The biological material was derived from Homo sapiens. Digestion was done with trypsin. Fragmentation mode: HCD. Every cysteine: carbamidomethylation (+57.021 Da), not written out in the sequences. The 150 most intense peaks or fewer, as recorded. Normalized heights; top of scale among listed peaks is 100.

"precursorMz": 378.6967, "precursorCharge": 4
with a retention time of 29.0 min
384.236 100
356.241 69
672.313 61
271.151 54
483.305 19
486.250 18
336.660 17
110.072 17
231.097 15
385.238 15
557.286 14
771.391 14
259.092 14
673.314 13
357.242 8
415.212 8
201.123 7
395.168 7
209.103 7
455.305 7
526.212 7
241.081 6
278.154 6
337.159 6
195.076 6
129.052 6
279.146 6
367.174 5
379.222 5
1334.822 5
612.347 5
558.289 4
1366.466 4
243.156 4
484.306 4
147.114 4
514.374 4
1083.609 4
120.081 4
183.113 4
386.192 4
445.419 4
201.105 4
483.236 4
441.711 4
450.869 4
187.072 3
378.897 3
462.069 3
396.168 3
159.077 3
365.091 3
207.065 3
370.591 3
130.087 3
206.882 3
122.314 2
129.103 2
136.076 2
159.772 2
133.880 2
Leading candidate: RNLVEEVN(deam)AAHMK (confidence 99%)
Modifications: deamidation on N8
Formula: C63H106N20O21S
Calculated mass: 1510.7562 Da
Bond coverage: 11 of 12
Species: Homo sapiens
Precursor neutral mass: 1510.758 Da
Assignments:
b3: 384.236
a3: 356.241
y6: 672.313
b2: 271.151
b4: 483.305
y4: 486.250
y6²⁺: 336.660
immonium H: 110.072
EE-CO internal: 231.097
b3 M+1: 385.238
y5: 557.286
EE internal: 259.092
y6 M+1: 673.314
a3 M+1: 357.242
y3: 415.212
N(deam)AAH internal: 395.168
AH internal: 209.103
EE-H2O internal: 241.081
y2: 278.154
y6²⁺ M+1: 337.159
y5²⁺: 279.146
b5: 612.347
y5 M+1: 558.289
a2: 243.156
b4 M+1: 484.306
y1: 147.114
y7²⁺: 386.192
y8-H2O²⁺: 441.711
N(deam)A internal: 187.072
N(deam)AAH internal M+1: 396.168
N(deam)A-CO internal: 159.077
y1-NH3: 130.087
y1-H2O: 129.103